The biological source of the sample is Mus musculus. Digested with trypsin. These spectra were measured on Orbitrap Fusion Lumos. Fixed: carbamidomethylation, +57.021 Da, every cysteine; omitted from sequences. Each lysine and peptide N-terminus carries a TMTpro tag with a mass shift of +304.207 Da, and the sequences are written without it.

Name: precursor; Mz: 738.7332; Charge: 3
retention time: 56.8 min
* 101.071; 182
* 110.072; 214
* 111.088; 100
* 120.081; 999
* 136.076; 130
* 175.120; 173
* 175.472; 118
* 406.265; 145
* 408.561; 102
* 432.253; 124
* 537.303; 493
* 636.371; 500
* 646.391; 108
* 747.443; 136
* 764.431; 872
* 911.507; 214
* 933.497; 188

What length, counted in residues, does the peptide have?
17 amino acid residues.

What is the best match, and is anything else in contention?
- TMVQFLEQGETTLSVAR (confident)

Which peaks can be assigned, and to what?
175.120 = y1+ | 432.253 = y4+ | 646.391 = y6+ | 747.443 = y7+ | 933.497 = y9+ | 406.265 = b1+ | 537.303 = b2+ | 636.371 = b3+ | 764.431 = b4+ | 911.507 = b5+ | 101.071 = immonium Q | 120.081 = immonium F

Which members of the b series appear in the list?
b1, b2, b3, b4 and b5.

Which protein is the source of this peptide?
Oxaloacetate tautomerase Fahd2a, mitochondrial (Fahd2a, Q3TC72), residues 65 to 81.